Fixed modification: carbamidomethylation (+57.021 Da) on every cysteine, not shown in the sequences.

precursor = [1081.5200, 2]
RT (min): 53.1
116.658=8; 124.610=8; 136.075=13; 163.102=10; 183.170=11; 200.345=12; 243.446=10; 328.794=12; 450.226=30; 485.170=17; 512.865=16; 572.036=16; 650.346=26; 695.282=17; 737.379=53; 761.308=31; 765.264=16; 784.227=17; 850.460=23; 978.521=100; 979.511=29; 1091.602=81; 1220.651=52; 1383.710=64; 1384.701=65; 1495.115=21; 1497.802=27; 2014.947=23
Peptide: TN(deam)GDNYLYEIQLSSITSSR
Confidence in the match: moderate, 65%
Alternatives: TNGDN(deam)YLYEIQLSSITSSR - very weak, 20%
Localization is not certain.
Protein: Cation-independent mannose-6-phosphate receptor (IGF2R, P11717)
Neutral mass: 2161.025 Da
Peak assignments for the leading candidate:
m/z 450.226: y4
m/z 650.346: y6 +SI
m/z 737.379: y7 +S
m/z 850.460: y8 +L
m/z 978.521: y9 +Q
m/z 1091.602: y10 +I
m/z 1220.651: y11 +E
m/z 1383.710: y12 +Y
m/z 761.308: b7-H2O
m/z 136.075: imm(Y)
m/z 1384.701: y12 iso1

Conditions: This one is from Homo sapiens. Digested with trypsin. The experiment used HCD for fragmentation.